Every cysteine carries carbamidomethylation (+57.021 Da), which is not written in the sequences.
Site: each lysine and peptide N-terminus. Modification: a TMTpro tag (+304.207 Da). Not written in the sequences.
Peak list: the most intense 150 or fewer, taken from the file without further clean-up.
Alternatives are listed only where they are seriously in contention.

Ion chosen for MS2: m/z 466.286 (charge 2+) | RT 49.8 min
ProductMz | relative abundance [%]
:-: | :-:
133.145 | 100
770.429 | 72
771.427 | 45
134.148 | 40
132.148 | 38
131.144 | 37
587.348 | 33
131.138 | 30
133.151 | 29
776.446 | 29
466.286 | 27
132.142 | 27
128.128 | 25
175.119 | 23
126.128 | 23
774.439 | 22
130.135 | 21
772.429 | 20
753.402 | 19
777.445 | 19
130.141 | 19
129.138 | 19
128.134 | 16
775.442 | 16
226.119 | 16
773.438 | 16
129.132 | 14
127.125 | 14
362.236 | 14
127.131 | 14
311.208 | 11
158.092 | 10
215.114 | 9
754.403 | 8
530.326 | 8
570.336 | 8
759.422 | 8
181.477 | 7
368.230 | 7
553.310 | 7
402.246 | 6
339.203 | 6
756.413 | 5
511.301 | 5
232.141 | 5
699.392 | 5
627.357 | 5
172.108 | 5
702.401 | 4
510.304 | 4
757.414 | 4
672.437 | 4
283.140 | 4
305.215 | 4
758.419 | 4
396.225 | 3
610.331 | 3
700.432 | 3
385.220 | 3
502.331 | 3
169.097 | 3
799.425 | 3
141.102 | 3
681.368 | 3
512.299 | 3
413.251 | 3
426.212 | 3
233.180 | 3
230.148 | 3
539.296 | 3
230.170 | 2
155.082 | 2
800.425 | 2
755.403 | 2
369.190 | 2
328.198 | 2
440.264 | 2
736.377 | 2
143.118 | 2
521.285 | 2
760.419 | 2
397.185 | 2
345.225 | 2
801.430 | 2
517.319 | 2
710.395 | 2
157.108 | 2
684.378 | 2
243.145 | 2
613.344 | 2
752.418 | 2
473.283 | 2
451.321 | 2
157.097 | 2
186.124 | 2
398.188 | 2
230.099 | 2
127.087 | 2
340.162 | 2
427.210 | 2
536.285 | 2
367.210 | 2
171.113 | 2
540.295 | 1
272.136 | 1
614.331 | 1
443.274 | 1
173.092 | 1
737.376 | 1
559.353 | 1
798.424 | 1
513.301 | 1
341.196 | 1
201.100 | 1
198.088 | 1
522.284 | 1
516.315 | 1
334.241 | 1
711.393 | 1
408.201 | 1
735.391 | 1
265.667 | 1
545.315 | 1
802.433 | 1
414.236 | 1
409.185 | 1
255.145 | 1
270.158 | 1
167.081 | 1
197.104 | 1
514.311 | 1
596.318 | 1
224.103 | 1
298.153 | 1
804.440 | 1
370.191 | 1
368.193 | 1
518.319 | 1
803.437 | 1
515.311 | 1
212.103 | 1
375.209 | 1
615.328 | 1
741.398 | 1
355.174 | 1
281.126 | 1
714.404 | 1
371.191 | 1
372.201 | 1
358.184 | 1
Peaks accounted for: reporter at 126.128, reporter at 127.125, reporter at 127.131, reporter at 128.128, reporter at 128.134, reporter at 129.132, reporter at 129.138, reporter at 130.135, reporter at 130.141, reporter at 131.138, reporter at 131.144, reporter at 132.142, reporter at 132.148, reporter at 133.145, reporter at 133.151, reporter at 134.148, y1-H2O at 157.108, y1-NH3 at 158.092, y1 at 175.119, y2-NH3 at 215.114, internal PAG at 226.119, y2 at 232.141, whole tag at 305.215, y3-NH3 at 328.198, a1 at 334.241, internal PAGI at 339.203, y3 at 345.225, b1 at 362.236, y4-NH3 at 385.220, internal PAGIG at 396.225, y4 at 402.246, prec^2+ at 466.286, y5 at 473.283, a3 at 502.331, b3 at 530.326, y6-NH3 at 553.310, a4 at 559.353, y6 at 570.336, b4 at 587.348, a5 at 672.437, b5 at 700.432
Proposed peptide: GPAGIGR [leaning] or GPAGLGR [doubtful]
These differ only by I and L, which have the same mass.
Precursor neutral mass: 930.557 Da

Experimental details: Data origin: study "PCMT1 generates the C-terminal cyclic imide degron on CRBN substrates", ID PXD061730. Organisms in this study: Homo sapiens and Mus musculus. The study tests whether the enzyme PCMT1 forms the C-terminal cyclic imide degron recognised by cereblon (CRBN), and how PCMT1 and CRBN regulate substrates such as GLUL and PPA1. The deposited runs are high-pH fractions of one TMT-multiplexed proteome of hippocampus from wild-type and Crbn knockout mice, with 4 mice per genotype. The sample: run type: fraction series; material: hippocampus; tmt channels: wild type and Crbn knockout mice (4 each); fraction: 7. Proteins were digested with trypsin. The peptide ions were fragmented by HCD; the mass spectrometer was Orbitrap Eclipse.